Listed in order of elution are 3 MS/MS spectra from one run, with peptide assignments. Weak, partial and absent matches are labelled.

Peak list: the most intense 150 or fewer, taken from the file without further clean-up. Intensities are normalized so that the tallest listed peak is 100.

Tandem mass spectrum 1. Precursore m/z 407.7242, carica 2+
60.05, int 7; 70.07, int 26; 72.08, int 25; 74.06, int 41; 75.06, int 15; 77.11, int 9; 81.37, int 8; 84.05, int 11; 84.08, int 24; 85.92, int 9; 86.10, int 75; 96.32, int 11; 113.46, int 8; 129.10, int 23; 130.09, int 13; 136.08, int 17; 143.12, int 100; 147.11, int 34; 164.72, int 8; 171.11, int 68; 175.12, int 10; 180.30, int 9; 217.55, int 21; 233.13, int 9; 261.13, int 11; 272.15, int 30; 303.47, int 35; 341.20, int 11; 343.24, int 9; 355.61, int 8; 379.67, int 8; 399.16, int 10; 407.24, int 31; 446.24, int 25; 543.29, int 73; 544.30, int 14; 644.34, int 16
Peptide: none found
Observed mass: 813.434 Da

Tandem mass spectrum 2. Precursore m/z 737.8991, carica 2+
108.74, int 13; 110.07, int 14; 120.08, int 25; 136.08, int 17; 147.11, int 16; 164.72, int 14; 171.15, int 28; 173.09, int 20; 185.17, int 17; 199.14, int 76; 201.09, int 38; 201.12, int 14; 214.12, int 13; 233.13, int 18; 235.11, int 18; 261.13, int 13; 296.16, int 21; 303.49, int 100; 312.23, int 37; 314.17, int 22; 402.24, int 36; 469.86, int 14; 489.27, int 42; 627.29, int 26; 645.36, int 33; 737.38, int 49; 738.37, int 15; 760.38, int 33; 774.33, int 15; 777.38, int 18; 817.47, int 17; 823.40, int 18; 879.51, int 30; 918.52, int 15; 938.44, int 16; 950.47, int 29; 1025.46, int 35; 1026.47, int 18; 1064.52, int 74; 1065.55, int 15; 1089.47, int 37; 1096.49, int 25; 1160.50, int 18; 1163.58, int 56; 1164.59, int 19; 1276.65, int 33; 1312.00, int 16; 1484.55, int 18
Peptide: no reliable match
Observed mass: 1473.784 Da

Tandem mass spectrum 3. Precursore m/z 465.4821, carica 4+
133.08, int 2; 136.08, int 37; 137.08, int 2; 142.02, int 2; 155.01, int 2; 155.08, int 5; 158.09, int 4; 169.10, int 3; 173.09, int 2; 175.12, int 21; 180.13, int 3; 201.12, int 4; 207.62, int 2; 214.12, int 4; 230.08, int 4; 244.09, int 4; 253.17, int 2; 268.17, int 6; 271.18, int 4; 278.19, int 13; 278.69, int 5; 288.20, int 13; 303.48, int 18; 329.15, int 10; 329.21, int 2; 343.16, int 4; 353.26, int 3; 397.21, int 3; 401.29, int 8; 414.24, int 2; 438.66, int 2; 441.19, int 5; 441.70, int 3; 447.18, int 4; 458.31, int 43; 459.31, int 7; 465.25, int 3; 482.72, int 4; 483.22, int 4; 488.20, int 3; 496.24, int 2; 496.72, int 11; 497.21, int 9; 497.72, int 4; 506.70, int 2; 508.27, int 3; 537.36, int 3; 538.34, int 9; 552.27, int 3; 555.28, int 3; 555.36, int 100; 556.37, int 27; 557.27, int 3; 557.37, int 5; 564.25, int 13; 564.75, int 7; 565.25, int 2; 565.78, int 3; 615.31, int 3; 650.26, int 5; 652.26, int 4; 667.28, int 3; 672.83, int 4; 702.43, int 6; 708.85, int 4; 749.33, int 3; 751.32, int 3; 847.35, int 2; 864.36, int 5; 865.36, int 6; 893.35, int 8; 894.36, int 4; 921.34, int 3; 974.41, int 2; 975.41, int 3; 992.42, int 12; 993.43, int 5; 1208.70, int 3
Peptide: not identified
Observed mass: 1857.899 Da

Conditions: The sample is from Drosophila melanogaster. The study examines how synthetic foldamers that mimic double-stranded DNA affect the chromatin-bound proteome, with a focus on interference with the origin recognition complex. Drosophila cells were grown with 10 µM foldamer or without foldamer for 48 h, then separated into subcellular fractions for proteomic comparison. Sample conditions: material: cultured cells; medium: Schneider's Drosophila medium; time: 48 h. The proteins underwent trypsin digestion. Fragment spectra were generated by HCD and measured on Q Exactive HF.